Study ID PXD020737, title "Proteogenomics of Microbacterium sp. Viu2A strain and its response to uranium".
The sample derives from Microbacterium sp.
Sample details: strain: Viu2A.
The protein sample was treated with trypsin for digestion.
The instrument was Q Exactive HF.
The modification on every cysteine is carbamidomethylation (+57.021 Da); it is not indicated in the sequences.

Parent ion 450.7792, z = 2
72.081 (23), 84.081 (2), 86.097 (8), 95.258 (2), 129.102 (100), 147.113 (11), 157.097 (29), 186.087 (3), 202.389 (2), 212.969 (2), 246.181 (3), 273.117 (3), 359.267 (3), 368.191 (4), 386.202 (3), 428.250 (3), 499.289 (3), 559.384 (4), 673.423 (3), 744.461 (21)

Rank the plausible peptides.
GVANSLLVK
Posterior probability: 99%

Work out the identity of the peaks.
72.08 is V immonium, 84.08 is K-17 immonium, 86.10 is L/I immonium, 129.10 is a2, 147.11 is y1, 157.10 is b2, 186.09 is internal AN, 246.18 is y2, 273.12 is internal ANS, 359.27 is y3, 386.20 is internal ANSL, 428.25 is internal NSLL, 559.38 is y5, 673.42 is y6, 744.46 is y7

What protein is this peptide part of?
Enolase (eno, A0A147EVE7, Microbacterium testaceum), residues 327 to 335; the same sequence is also encoded elsewhere (other genes: 1).

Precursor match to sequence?
From the calculated m/z, 450.7793, an error of -0.2 ppm follows.

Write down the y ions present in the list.
y1, y2, y3, y5, y6 and y7.